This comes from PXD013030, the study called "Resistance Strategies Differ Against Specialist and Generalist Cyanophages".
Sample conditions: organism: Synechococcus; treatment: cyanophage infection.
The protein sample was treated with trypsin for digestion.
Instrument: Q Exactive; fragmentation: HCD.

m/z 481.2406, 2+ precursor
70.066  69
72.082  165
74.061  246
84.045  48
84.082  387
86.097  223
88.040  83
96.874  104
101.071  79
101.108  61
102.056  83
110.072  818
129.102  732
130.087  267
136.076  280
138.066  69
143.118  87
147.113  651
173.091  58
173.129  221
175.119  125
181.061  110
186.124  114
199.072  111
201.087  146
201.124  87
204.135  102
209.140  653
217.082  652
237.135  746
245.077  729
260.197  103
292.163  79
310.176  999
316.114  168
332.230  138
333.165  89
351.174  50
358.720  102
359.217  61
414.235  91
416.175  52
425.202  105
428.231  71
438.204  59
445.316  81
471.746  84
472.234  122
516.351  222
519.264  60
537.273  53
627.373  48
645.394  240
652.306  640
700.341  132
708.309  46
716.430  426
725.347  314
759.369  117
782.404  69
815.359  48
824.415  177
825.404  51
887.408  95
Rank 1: HVNSVDYK (confidence 0.99)
Precursor error: +0.2 ppm; Intensity explained: 56%; Backbone bonds with an ion: 6 of 7; Residues the ladder does not order: S4-V5
Labelled peaks:
  72.082 imm. V
  84.082 imm. K-NH3
  88.040 imm. D
  101.108 imm. K
  110.072 imm. H
  129.102 y1-H2O
  130.087 y1-NH3
  136.076 imm. Y
  147.113 y1
  209.140 a2
  237.135 b2
  292.163 y2-H2O
  310.176 y2
  333.165 b3-H2O
  351.174 b3
  416.175 int(NSVD)
  425.202 y3
  472.234 p-H2O++
  519.264 b5-H2O
  537.273 b5
  652.306 b6
  725.347 y6
  824.415 y7